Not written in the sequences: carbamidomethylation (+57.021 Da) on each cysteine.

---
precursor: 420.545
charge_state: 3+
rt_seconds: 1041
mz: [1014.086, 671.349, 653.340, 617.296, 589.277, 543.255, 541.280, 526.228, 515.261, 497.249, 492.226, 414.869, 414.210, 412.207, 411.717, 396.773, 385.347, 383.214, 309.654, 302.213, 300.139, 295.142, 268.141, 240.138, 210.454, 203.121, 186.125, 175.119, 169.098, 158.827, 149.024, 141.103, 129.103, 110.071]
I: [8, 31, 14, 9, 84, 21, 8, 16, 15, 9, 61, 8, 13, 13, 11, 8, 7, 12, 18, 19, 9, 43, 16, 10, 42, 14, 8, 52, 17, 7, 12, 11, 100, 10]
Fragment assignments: 175.119 = y1, 492.226 = y4, 589.277 = y5, 295.142 = y5++, 414.210 = b3, 543.255 = b4, 671.349 = b5, 268.141 = b2-NH3, 526.228 = b4-NH3, 653.340 = b5-H2O, 515.261 = a4, 414.869 = prec-NH3+++, 141.103 = int PA-CO, 169.098 = int PA, 300.139 = int PAM
Proposed peptide: QREEKPAMDR
Estimated probability: 99%
Other possibilities: none found
Modifications: none
Monoisotopic mass: 1258.6088 Da
Intensity explained: 56%
Backbone bonds with an ion: 5 of 9
Residues whose order the peaks leave open: Q1-E3, A7-D9

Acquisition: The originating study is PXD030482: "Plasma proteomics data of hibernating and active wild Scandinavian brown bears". Sample organism: Ursus arctos arctos. The digesting enzyme was trypsin. Acquisition: HCD on Q Exactive HF.